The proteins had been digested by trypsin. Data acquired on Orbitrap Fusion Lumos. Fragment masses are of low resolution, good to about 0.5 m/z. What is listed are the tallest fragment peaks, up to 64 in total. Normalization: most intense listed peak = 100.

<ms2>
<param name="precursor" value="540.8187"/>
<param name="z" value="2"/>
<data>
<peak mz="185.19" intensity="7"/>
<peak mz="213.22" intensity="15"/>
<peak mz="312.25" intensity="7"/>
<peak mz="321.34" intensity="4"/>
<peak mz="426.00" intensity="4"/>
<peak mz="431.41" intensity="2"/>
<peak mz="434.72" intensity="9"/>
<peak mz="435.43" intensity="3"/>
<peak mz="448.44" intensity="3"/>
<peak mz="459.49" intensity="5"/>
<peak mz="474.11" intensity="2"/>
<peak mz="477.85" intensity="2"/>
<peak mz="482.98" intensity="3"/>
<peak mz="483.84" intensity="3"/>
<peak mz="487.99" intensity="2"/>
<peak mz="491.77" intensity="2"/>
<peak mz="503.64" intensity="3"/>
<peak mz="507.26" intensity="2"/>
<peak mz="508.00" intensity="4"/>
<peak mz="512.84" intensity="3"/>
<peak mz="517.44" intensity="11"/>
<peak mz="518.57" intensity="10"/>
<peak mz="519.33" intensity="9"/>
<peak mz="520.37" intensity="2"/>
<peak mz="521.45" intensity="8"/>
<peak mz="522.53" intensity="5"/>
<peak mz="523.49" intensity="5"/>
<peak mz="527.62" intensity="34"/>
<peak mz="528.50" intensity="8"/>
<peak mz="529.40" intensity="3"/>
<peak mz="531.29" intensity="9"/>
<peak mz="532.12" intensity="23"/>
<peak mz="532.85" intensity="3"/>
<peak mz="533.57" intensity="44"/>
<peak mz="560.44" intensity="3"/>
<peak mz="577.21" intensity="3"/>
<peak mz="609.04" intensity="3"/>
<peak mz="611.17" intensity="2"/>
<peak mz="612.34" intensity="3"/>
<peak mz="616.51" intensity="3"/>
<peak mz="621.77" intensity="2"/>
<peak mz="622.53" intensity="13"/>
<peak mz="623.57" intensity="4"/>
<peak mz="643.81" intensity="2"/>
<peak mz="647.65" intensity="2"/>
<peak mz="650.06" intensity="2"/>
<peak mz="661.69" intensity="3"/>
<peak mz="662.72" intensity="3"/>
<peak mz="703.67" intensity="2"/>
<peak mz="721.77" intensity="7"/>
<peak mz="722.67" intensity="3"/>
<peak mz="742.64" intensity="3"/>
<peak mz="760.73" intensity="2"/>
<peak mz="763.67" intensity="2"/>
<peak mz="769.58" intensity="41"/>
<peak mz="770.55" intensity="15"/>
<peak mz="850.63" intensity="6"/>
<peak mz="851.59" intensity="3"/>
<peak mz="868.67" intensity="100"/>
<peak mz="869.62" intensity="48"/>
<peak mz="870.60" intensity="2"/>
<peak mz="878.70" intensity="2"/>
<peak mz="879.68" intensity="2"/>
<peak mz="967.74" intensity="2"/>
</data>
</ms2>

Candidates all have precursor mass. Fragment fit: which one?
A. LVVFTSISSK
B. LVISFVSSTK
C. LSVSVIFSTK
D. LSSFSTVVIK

Option A.

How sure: secure, 99%
Explained peaks:
  213.22 b2
  321.34 y3
  431.41 a4
  434.72 y8(2+)
  459.49 b4
  521.45 y5
  532.12 precursor-H2O(2+)
  560.44 b5
  622.53 y6
  623.57 y6+i
  742.64 b7-H2O
  769.58 y7
  770.55 y7+i
  850.63 y8-H2O
  868.67 y8
  869.62 y8+i
  967.74 y9